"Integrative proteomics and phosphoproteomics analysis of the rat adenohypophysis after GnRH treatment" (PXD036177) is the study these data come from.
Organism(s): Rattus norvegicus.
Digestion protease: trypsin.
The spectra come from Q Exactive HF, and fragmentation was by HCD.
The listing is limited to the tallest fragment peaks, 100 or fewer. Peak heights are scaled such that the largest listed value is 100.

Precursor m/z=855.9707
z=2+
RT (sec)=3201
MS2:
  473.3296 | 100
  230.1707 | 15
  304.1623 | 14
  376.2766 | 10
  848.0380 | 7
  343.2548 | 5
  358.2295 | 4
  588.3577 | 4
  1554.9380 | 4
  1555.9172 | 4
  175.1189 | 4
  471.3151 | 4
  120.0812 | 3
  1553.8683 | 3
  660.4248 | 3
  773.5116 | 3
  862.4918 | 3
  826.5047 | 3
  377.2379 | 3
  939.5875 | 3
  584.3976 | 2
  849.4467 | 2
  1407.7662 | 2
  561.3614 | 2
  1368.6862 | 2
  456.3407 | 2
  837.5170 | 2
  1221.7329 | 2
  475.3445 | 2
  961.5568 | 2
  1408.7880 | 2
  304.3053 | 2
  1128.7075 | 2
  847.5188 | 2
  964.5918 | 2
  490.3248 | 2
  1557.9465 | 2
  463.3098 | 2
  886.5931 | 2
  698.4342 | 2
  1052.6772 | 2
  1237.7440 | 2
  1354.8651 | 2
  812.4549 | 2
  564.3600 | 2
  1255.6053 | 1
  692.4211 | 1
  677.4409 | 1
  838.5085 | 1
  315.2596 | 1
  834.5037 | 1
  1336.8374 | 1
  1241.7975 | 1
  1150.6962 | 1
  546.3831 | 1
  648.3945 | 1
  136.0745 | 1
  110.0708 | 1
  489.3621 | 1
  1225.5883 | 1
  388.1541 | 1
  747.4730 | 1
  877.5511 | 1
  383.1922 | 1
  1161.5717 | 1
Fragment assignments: 120.0812 = F immonium | 175.1189 = y1 | 230.1707 = tag ion | 304.1623 = y2 | 315.2596 = a1 | 343.2548 = b1 | 456.3407 = b2 | 747.4730 = b5 | 849.4467 = y7 | 862.4918 = b6 | 961.5568 = b7 | 1255.6053 = y11 | 1368.6862 = y12 | 1407.7662 = b11
Candidate peptides:
- [TMT6plex]-LLGSFDVFIADER | 99%
Monoisotopic mass: 1709.9191 Da
Precursor mass error: +4.5 ppm
Matched intensity: 22%
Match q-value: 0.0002
Protein match: Ribosomal L1 domain-containing protein 1 (Rsl1d1, Q7TQ86)
Neutral mass: 1709.927 Da
Order not shown by the fragments: G3-F5, F8-D11
Probably mixed in: [TMT6plex]-QLLNQILNAVK[TMT6plex] [z=2] - 376.2766 = y1 | 471.3151 = b2 | 475.3445 = y2 | 546.3831 = y3 | 584.3976 = b3 | 660.4248 = y4 | 773.5116 = y5 | 826.5047 = b5 | 886.5931 = y6 | 939.5875 = b6 | 1237.7440 = b9 | 1354.8651 = y10